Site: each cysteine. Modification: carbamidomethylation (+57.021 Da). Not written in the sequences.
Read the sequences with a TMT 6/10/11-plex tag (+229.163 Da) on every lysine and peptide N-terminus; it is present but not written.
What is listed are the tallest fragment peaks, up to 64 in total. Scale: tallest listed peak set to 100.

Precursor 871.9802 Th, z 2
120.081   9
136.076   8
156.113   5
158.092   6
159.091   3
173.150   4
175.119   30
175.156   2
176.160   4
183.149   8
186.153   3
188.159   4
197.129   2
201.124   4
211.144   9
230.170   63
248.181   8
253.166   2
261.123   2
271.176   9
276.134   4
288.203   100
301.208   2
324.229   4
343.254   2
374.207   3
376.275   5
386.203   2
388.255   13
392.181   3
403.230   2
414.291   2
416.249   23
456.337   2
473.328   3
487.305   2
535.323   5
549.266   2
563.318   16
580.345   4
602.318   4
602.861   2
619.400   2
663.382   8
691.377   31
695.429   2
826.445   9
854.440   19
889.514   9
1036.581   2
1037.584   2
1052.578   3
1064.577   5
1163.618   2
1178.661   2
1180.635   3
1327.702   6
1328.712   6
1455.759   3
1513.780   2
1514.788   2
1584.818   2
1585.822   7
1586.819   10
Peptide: WFQYPIIYDIR
Confidence in the match: 0.99
Chemical formula: C84[13C]4H124N17[15N]O19 | Theoretical neutral mass: 1741.9395 Da | Precursor error: +3.7 ppm | Explained intensity: 83% | Protein match: Prohibitin-2 (PHB2, Q99623) | Organism: Homo sapiens
Labelled peaks:
120.081   9 "Imm-F"
136.076   8 "Imm-Y"
156.113   5 "?"
158.092   6 "y(1)-NH3"
159.091   3 "Imm-W"
173.150   4 "?"
175.119   30 "y(1)"
175.156   2 "?"
176.160   4 "?"
183.149   8 "int(PI-CO)"
186.153   3 "?"
188.159   4 "?"
197.129   2 "?"
201.124   4 "?"
211.144   9 "int(PI)"
230.170   63 "tag ion"
248.181   8 "?"
253.166   2 "?"
261.123   2 "int(YP)"
271.176   9 "y(2)-NH3"
276.134   4 "int(FQ)"
288.203   100 "y(2)"
301.208   2 "?"
324.229   4 "int(PII)"
343.254   2 "?"
374.207   3 "int(YPI)"
376.275   5 "?"
386.203   2 "y(3)-NH3"
388.255   13 "a(1)"
392.181   3 "int(IYD)"
403.230   2 "y(3)"
414.291   2 "?"
416.249   23 "b(1)"
456.337   2 "?"
473.328   3 "?"
487.305   2 "?"
535.323   5 "a(2)"
549.266   2 "y(4)-NH3"
563.318   16 "b(2)"
580.345   4 "?"
602.318   4 "int(PIIYD)"
602.861   2 "?"
619.400   2 "?"
663.382   8 "a(3)"
691.377   31 "b(3)"
695.429   2 "?"
826.445   9 "a(4)"
854.440   19 "b(4)"
889.514   9 "y(7)"
1036.581   2 "a(6)"
1037.584   2 "a(6) 13C"
1052.578   3 "y(8)"
1064.577   5 "b(6)"
1163.618   2 "y(9)-NH3"
1178.661   2 "?"
1180.635   3 "y(9)"
1327.702   6 "y(10)"
1328.712   6 "y(10) 13C"
1455.759   3 "b(9)"
1513.780   2 "?"
1514.788   2 "?"
1584.818   2 "?"
1585.822   7 "?"
1586.819   10 "?"

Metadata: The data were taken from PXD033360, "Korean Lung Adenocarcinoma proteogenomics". The sample comes from Homo sapiens. Enzyme: trypsin. The peptide ions were fragmented by HCD; the mass spectrometer was Q Exactive.